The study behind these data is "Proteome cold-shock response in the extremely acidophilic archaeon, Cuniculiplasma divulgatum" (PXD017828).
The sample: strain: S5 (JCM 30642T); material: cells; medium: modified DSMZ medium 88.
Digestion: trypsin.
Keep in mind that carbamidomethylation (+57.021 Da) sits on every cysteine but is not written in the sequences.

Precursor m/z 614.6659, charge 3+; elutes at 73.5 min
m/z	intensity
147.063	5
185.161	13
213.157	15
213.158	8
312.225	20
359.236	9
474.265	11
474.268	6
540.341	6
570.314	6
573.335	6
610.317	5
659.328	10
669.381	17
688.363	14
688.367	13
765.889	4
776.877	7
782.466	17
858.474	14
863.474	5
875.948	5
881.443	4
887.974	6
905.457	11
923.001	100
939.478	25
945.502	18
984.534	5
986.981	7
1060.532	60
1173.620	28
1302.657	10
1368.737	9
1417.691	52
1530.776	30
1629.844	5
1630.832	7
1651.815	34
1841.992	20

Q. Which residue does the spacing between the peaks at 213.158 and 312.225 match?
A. Delta = 99.067; match: valine (V) (residue mass 99.068).

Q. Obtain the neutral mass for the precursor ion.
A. Multiplying (m/z − 1.00728) by 3 gives a neutral mass of 1840.976 Da.

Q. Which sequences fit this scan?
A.
  IVVLDEIDSGLDVDALR | confident

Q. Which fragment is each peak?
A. a_2 185.161, b_2 213.158, b_3 312.225, y_3 359.236, y_4 474.268, b_5 540.341, y_5 573.335, b_6 669.381, y_6 688.363, y_14²⁺ 765.889, b_7 782.466, y_8 858.474, y_9 945.502, b_9 984.534, y_10 1060.532, y_11 1173.620, y_12 1302.657, b_13 1368.737, y_13 1417.691, y_14 1530.776, y_15 1629.844, precursor 1841.992

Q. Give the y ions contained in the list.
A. y3, y4, y5, y6, y8, y9, y10, y11, y12, y13, y14 and y15.

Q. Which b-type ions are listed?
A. b2, b3, b5, b6, b7, b9 and b13.

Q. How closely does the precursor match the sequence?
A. That is an error of -1.3 ppm, since the calculated m/z is 614.6667.